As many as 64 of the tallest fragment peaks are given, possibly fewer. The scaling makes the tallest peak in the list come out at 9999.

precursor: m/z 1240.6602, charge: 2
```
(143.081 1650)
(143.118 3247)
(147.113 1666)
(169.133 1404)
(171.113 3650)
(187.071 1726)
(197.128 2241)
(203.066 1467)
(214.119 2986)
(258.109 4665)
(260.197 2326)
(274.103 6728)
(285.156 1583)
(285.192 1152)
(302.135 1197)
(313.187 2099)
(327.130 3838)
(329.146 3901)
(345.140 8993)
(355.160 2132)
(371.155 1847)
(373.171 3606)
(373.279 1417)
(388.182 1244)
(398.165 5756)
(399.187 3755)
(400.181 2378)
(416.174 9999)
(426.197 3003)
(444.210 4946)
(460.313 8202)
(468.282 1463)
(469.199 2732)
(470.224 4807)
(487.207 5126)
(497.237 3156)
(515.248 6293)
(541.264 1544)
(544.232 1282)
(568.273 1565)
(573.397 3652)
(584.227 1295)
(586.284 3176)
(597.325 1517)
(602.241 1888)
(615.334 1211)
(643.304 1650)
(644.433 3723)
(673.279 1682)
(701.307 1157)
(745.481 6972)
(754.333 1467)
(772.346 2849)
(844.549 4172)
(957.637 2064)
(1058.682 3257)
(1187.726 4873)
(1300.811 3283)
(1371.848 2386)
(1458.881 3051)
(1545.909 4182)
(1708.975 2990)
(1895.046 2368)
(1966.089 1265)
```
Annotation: 147.113: y1; 260.197: y2; 373.279: y3; 460.313: y4; 573.397: y5; 644.433: y6; 745.481: y7; 844.549: y8; 957.637: y9; 1058.682: y10; 1187.726: y11; 1300.811: y12; 1371.848: y13; 1458.881: y14; 1545.909: y15; 1708.975: y16; 1895.046: y18; 1966.089: y19; 171.113: b2; 373.171: b4; 444.210: b5; 515.248: b6; 586.284: b7; 643.304: b8; 772.346: b9; 355.160: b4-H2O; 426.197: b5-H2O; 497.237: b6-H2O; 568.273: b7-H2O; 754.333: b9-H2O; 143.118: a2; 143.081: internal AA; 187.071: internal DA; 203.066: internal SD; 214.119: internal AAA; 258.109: internal DAA; 274.103: internal SDA; 302.135: internal VSD; 329.146: internal DAAA; 345.140: internal SDAA
Peptide matches:
- AVSDAAAGEYSSAIETLVTAISLIK, 99%
PTMs: none | Elemental formula: C109H182N26O39 | Source protein: Cleavage and polyadenylation specificity factor subunit 6 (Cpsf6, Q9VSH4) | Residues: 466-490 | Measured neutral mass: 2479.306 Da

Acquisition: Source organism: Drosophila melanogaster. The peptides come from proteins digested with trypsin. Spectra from Q Exactive, fragmentation method HCD.